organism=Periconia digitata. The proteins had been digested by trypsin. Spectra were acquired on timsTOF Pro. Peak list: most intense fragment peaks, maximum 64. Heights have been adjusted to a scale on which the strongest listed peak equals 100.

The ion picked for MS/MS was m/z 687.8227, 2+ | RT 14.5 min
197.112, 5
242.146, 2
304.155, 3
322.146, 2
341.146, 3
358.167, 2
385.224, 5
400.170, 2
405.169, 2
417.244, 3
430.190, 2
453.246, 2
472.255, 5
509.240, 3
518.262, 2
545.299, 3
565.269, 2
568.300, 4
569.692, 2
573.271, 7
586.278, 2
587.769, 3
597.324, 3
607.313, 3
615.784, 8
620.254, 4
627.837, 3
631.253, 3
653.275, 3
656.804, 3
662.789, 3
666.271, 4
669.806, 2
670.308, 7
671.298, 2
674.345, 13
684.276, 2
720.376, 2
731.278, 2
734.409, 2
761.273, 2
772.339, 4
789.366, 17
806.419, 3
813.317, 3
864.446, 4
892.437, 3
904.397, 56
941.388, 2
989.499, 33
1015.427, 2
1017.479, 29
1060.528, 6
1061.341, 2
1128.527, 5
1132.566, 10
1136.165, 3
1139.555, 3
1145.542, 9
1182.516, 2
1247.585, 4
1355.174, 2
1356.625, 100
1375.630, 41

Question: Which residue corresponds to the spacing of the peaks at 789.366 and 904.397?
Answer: For a gap of 115.031, the match is aspartate (D), with residue mass 115.027.

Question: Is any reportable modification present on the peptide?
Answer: Negative.

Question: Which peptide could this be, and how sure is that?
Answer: QTQLDDEQIER
P(correct): 99%

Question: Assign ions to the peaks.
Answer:
y2 304.155
b3-NH3 341.146
b3 358.167
y3 417.244
b4-H2O 453.246
y8^2 509.240
y4 545.299
y9^2 573.271
b5 586.278
y5 674.345
b6-NH3 684.276
y6-NH3 772.339
y6 789.366
b7-NH3 813.317
y7 904.397
b8-NH3 941.388
y8 1017.479
y9-NH3 1128.527
y9 1145.542
b10-H2O 1182.516

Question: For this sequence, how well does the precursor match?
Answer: Error in ppm: -8.3 (calculated m/z 687.8284).

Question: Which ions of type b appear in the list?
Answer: b3 and b5.

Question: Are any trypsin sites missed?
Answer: Missed sites: 0.

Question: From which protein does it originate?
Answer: Uncharacterized protein (PDIGIT_LOCUS8711, A0A9W4UJ48), residues 46 to 56.